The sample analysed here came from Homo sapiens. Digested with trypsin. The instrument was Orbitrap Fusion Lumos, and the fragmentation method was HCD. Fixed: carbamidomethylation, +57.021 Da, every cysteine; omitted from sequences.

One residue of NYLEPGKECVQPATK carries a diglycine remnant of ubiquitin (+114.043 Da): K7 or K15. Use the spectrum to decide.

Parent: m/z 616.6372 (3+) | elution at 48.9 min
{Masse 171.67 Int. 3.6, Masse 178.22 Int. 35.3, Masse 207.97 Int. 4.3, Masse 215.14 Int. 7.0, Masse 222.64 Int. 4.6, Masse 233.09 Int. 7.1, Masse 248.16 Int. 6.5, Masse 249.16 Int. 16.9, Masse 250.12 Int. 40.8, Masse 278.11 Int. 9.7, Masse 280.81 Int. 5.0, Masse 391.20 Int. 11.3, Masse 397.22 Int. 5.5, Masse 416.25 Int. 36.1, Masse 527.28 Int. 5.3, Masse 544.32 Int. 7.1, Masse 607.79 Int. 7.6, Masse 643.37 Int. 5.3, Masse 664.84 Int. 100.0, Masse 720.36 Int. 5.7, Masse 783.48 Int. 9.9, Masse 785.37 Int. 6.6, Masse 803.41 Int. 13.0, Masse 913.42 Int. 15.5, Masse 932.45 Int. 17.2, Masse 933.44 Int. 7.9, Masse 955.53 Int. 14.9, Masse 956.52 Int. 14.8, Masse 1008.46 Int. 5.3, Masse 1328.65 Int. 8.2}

y4 at 416.25, y7 at 803.41 and y8 at 932.45 can be matched with the modification on K7, but not with it on K15. Assigned site K7: NYLEPGK[+114.0429]ECVQPATK.

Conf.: very strong, 99%
Peaks accounted for: 248.16: y2; 250.12: a2; 278.11: b2; 391.20: b3; 397.22: int. PGK[+114.0429]; 416.25: y4; 527.28: y5-NH3; 544.32: y5; 607.79: y10-NH3++; 643.37: y6; 664.84: y11++; 720.36: y12-H2O++; 803.41: y7; 932.45: y8; 1328.65: y11